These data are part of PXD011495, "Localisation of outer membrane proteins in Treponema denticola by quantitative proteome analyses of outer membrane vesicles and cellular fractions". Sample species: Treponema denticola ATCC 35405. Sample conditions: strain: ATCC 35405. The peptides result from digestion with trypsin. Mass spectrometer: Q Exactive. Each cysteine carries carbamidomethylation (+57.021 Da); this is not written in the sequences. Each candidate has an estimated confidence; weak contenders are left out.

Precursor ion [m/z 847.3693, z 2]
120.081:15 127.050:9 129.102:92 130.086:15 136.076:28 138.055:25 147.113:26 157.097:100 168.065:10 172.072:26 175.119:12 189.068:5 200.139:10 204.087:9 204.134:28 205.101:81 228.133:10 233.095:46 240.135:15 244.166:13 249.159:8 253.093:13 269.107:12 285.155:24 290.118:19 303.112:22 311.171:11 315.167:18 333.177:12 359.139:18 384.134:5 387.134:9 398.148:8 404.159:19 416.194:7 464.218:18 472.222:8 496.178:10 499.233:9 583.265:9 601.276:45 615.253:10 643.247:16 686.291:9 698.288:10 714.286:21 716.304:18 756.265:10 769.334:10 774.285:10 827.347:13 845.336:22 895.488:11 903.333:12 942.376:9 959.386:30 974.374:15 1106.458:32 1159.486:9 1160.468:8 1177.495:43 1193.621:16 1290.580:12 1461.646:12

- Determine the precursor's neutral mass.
  The neutral mass is 1692.724 Da, from (m/z − 1.00728) × 2.

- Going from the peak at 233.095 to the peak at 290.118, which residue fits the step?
  A difference of 57.023 is observed; it matches glycine (G), residue mass 57.021.

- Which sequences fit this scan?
  TMGNLAFNEDHMEGK (prob. 0.99)

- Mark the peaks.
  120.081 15 imm F
127.050 9 ?
129.102 92 y1-H2O
130.086 15 y1-NH3
136.076 28 ?
138.055 25 ?
147.113 26 y1
157.097 100 ?
168.065 10 ?
172.072 26 internal-GN
175.119 12 ?
189.068 5 internal-MG
200.139 10 internal-NL-CO
204.087 9 ?
204.134 28 y2
205.101 81 a2
228.133 10 internal-NL
233.095 46 b2
240.135 15 ?
244.166 13 ?
249.159 8 ?
253.093 13 internal-DH
269.107 12 internal-HM
285.155 24 internal-GNL
290.118 19 b3
303.112 22 internal-MGN
311.171 11 ?
315.167 18 y3-H2O
333.177 12 y3
359.139 18 ?
384.134 5 internal-DHM
387.134 9 b4-NH3
398.148 8 internal-HME
404.159 19 b4
416.194 7 internal-MGNL
464.218 18 y4
472.222 8 ?
496.178 10 internal-NEDH
499.233 9 b5-H2O
583.265 9 y5-H2O
601.276 45 y5
615.253 10 ?
643.247 16 ?
686.291 9 ?
698.288 10 y6-H2O
714.286 21 ?
716.304 18 y6
756.265 10 ?
769.334 10 ?
774.285 10 ?
827.347 13 ?
845.336 22 ?
895.488 11 ?
903.333 12 ?
942.376 9 ?
959.386 30 y8
974.374 15 ?
1106.458 32 y9
1159.486 9 y10-H2O
1160.468 8 y10-NH3
1177.495 43 y10
1193.621 16 ?
1290.580 12 y11
1461.646 12 y13

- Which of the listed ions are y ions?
  y1, y2, y3, y4, y5, y6, y8, y9, y10, y11 and y13.

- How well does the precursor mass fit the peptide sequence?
  From the calculated m/z, 847.3691, an error of +0.3 ppm follows.